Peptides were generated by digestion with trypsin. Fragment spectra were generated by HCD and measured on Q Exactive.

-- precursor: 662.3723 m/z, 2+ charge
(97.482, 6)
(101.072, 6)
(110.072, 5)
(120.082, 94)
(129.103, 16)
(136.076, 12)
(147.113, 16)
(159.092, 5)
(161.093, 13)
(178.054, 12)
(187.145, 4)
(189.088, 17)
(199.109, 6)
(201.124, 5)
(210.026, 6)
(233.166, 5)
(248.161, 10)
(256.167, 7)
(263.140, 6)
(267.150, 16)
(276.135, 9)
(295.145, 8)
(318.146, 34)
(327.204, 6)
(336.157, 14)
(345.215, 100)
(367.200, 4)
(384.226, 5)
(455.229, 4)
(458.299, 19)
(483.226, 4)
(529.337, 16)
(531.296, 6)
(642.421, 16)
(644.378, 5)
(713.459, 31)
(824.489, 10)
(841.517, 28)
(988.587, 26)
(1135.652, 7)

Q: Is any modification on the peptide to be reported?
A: None to report.

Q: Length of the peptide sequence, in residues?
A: 12 residues.

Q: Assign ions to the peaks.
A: 101.072 is Q immonium, 120.082 is F immonium, 129.103 is y1-H2O, 147.113 is y1, 161.093 is a2, 189.088 is b2, 199.109 is int(PT), 248.161 is y2, 256.167 is int(ALA), 267.150 is int(FF-CO), 276.135 is int(FQ), 295.145 is int(FF), 318.146 is b3-H2O, 327.204 is y3-H2O, 336.157 is b3, 345.215 is y3, 384.226 is int(QALA), 455.229 is a4, 458.299 is y4, 483.226 is b4, 529.337 is y5, 642.421 is y6, 713.459 is y7, 824.489 is y8-NH3, 841.517 is y8, 988.587 is y9, 1135.652 is y10

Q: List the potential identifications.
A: TSFFQALAIPTK 0.99